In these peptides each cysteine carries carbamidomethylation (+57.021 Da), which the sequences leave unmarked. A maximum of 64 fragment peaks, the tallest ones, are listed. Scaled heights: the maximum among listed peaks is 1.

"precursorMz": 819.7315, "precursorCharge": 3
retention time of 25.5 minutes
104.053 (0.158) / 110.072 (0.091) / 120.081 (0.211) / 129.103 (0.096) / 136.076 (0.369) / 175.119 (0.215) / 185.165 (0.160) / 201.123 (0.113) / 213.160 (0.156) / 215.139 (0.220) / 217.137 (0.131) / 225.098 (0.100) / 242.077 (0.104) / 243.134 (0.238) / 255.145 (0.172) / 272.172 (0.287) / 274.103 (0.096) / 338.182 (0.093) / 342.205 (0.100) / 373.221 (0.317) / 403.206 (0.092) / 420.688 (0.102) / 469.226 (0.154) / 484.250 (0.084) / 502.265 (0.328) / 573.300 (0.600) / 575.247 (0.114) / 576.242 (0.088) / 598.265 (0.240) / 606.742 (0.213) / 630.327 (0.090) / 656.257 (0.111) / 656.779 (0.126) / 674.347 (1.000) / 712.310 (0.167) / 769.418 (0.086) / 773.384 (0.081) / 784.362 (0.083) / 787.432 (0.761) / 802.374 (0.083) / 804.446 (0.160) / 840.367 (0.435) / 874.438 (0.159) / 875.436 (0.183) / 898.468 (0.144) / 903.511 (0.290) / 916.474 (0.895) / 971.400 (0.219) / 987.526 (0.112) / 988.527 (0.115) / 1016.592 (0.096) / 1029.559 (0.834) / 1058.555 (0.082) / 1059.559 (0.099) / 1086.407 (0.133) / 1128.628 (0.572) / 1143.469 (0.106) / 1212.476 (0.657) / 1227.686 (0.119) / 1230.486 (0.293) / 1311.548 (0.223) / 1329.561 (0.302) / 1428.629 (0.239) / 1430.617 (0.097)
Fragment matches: 175.119: y1; 272.172: y2; 373.221: y3; 502.265: y4; 573.300: y5; 674.347: y6; 787.432: y7; 916.474: y8; 1029.559: y9; 1128.628: y10; 1227.686: y11; 225.098: b2; 338.182: b3; 469.226: b4; 598.265: b5; 712.310: b6; 840.367: b7; 420.688: b7++; 971.400: b8; 1230.486: b11; 1329.561: b12; 1428.629: b13; 255.145: y2-NH3; 484.250: y4-H2O; 769.418: y7-H2O; 898.468: y8-H2O; 1212.476: b11-H2O; 606.742: b11-H2O++; 1311.548: b12-H2O; 185.165: VL-CO internal; 201.123: SI internal; 213.160: VL internal; 215.139: IT internal; 243.134: LE internal; 342.205: VLE internal; 104.053: immonium M; 110.072: immonium H
Call: HSIMENQMDGSVVLEITAETPR
Posterior probability: 99%
Theoretical neutral mass: 2456.1676 Da
Precursor error: +2.1 ppm
Bonds covered: 18 of 21
Protein: Lipoprotein, putative (VC_2298, Q9KPR8)
Residues: 130-151
Measured neutral mass: 2456.173 Da
Order not shown by the fragments: H1-S2, D9-S11
Probably co-isolated: IMSFTALTVVGDGNGR (2+), giving 403.206: y4; 874.438: y9; 987.526: y10; 1058.555: y11

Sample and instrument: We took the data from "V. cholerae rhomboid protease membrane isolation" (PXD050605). Organism(s): Vibrio cholerae O1 biovar El Tor str. N16961. The sample: strain: N16961; material: membrane fraction; fraction: gel band 10. The protease used was trypsin. Analysis was carried out on Orbitrap Fusion Lumos.